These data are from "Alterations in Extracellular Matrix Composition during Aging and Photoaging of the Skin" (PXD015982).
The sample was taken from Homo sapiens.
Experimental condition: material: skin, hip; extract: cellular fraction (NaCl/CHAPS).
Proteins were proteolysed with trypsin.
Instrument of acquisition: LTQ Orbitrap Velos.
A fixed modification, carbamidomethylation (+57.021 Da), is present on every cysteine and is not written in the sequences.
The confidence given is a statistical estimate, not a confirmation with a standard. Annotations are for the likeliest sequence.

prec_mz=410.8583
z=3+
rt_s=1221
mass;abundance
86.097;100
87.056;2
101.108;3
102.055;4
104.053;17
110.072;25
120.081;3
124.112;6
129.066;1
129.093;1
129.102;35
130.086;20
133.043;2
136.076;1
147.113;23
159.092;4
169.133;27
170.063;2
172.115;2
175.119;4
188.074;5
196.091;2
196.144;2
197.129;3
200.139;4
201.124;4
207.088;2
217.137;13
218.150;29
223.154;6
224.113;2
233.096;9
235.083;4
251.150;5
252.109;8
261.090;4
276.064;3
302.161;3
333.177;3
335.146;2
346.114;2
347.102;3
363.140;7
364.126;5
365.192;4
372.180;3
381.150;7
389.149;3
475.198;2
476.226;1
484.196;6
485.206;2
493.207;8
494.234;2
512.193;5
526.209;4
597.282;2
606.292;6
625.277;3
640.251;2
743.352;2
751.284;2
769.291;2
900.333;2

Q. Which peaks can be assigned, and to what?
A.
mz,ion
147.11,y_1
218.15,y_2
333.18,y_3
493.21,y_4
606.29,y_5
743.35,y_6
372.18,y_6^2+
625.28,b_5
129.10,y_1-18
130.09,y_1-17
200.14,y_2-18
201.12,y_2-17
475.20,y_4-18
485.21,y_8-17^2+
217.14,a_2
597.28,a_5
223.15,HI-28 internal
224.11,NH-28 internal
233.10,ME-28 internal
251.15,HI internal
252.11,NH internal
261.09,ME internal
276.06,CD internal
347.10,CDA internal
363.14,ENH-18 internal
365.19,NHI internal
381.15,ENH internal
389.15,ICD internal
494.23,ENHI internal
512.19,MENH internal
526.21,HICD internal
86.10,imm. L/I
87.06,imm. N
101.11,imm. K
102.06,imm. E
104.05,imm. M
110.07,imm. H
133.04,imm. C(cam)

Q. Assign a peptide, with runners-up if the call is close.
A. IMENHICDAK
Posterior probability: 99%

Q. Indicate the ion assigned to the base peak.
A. You are looking at imm. L/I at m/z 86.097, which corresponds to the immonium ion of leucine or isoleucine.

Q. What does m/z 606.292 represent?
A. m/z 606.292 is identified as y_5, representing the last 5 residues (ICDAK), charge 1+.

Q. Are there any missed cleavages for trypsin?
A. Missed cleavages: none.

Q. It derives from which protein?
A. Tryptase beta-2 (TPSB2, P20231), residues 182 to 191 (other genes whose proteins hold it: 1).